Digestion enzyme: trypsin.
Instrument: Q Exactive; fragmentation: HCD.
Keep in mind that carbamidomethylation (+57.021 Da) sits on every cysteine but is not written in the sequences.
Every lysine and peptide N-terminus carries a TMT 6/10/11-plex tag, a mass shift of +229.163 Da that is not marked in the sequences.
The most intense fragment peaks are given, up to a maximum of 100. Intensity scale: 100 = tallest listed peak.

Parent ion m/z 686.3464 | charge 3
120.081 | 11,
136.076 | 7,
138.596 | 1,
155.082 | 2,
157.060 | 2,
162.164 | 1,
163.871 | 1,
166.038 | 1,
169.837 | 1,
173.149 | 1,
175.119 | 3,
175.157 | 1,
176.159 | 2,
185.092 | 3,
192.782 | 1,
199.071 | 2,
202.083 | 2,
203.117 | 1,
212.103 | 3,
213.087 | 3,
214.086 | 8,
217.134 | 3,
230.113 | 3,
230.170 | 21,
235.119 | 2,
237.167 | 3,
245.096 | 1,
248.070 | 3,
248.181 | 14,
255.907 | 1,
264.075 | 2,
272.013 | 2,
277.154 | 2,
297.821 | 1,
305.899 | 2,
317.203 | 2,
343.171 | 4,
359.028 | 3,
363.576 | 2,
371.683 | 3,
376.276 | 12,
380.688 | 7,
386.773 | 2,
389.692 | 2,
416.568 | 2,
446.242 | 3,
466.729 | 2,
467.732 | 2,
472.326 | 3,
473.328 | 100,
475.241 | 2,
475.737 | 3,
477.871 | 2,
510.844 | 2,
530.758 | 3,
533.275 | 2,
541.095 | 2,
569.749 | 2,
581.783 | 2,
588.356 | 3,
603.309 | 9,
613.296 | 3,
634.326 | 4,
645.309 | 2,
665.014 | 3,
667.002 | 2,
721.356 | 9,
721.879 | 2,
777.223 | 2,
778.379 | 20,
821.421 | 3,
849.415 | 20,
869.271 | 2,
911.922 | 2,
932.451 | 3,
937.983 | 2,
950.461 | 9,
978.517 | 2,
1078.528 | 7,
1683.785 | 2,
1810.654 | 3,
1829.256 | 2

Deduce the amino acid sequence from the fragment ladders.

The precursor's neutral mass is 2056.017 Da, given m/z 686.3464 and charge 3+.

Stepping through the y ions from the C-terminus, beginning from water plus a proton (19.018):
y1 376.276: +357.258 = K(+229.16)
y2 473.328: +97.052 = P
y3 588.356: +115.028 = D
From the end of the y ladder to the whole peptide (MH+): 1468.67 = residues left unassigned

b series | from N-terminus | start H+ (1.007):
b1 317.203: +316.196 = S with the terminal +229.16
b2 446.242: +129.039 = E
b3 533.275: +87.033 = S
b4 634.326: +101.051 = T
b5 721.356: +87.030 = S
b6 778.379: +57.023 = G
b7 849.415: +71.036 = A
b8 950.461: +101.046 = T
b9 1078.528: +128.067 = Q

From b 1078.528, y 588.356 and the neutral mass: 391.15 = residues left unassigned

From these steps alone: SESTSGATQ<gap 391.15>DPK.

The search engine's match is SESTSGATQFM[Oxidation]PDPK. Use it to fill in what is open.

FM[Oxidation]P accounts for the 391.15 gap (calc. 391.157).
Whole peptide: calculated 2056.019 Da, measured 2056.017.

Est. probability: 0.99
What each peak is: Imm-F (120.081), internal PD-CO (185.092), internal TQ-H2O (212.103), internal PD (213.087), internal TQ (230.113), whole tag (230.170), y2^2+ (237.167), internal M[Oxidation]P (245.096), b1 (317.203), y1 (376.276), b2 (446.242), y2 (473.328), b3 (533.275), y3 (588.356), b4 (634.326), prec-CH4SO^3+ (665.014), b5 (721.356), b6 (778.379), a7 (821.421), b7 (849.415), b8-H2O (932.451), b8 (950.461), b9 (1078.528)